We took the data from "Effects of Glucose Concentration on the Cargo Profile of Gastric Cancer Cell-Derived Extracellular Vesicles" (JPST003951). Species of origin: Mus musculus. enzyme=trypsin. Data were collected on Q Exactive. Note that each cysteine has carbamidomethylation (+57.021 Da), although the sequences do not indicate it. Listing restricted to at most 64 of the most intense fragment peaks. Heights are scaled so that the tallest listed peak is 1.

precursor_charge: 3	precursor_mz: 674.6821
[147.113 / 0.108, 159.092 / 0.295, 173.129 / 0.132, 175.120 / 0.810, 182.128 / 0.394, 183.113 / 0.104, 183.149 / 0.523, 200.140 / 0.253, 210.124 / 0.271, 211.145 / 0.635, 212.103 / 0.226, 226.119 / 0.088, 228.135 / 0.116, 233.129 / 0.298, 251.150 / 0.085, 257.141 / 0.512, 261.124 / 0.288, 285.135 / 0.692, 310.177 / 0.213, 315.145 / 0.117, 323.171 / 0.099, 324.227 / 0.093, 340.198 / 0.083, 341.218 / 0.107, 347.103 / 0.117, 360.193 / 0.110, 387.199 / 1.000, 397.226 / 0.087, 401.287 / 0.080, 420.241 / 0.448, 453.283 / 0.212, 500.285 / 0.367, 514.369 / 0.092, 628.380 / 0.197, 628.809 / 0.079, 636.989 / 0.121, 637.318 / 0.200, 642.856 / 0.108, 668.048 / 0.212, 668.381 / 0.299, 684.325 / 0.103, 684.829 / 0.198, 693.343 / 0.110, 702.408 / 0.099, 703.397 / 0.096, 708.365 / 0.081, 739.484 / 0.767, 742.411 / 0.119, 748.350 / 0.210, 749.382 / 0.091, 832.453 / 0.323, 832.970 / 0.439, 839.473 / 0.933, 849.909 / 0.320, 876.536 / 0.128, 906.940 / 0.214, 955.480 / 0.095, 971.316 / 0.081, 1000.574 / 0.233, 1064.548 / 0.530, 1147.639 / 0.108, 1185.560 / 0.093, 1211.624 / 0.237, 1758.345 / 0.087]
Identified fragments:
Imm-W 159.092
y1 175.120
a2 183.149
b2 211.145
b3 324.227
PNK internal 340.198
CAD internal 347.103
y3 387.199
PLW internal 397.226
y7++ 420.241
PNKI internal 453.283
y4 500.285
y5 628.380
y11++ 628.809
y16+++ 636.989
y16+++ 13C 637.318
y12-NH3++ 684.325
y13-NH3++ 748.350
y7 839.473
y14++ 849.909
y10 1185.560
Leading candidate: LPLWQQACADPNKIPDR - 0.99
PTMs: only the fixed ones | Elemental formula: C89H140N26O26S | Calculated monoisotopic mass: 2021.0153 Da | Bond coverage: 10 of 16 | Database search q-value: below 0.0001 | Organism: Mus musculus | Precursor neutral mass: 2021.024 Da | Order taken from the database: W4-Q6, C8-D10, P11-N12, P15-D16